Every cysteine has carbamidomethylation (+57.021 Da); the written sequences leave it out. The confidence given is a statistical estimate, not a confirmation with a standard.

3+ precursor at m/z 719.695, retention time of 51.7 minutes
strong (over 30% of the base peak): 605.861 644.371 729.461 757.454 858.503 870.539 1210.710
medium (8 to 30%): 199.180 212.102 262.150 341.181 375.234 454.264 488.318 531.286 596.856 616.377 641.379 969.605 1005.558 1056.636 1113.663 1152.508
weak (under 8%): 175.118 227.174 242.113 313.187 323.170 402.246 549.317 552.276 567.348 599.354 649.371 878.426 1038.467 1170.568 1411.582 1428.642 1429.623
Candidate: IINAHVDDCNFELQLLSR [0.99]
Calculated mass: 2156.0684 Da; Protein: Vacuole transporter chaperone complex subunit 5 (VTC5, P38966); Protein positions: 107-124; Organism: Saccharomyces cerevisiae; Precursor neutral mass: 2156.063 Da
Assignments:
  729.461 y6
  858.503 y7
  616.377 y5
  488.318 y4
  1152.508 b10
  199.180 a2
  375.234 y3
  262.150 y2
  227.174 b2
  1038.467 b9
  175.118 y1
  599.354 y5-NH3
  549.317 b5
  1411.582 b12-NH3

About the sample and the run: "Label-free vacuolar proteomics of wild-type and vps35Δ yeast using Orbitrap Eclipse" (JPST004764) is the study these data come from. Taxonomy: Saccharomyces cerevisiae. Experimental condition: strain: BY4741; material: isolated vacuoles; genotype: vps35 deletion; time: stationary phase. The peptides result from digestion with trypsin. Instrument: Orbitrap Eclipse; fragmentation: HCD.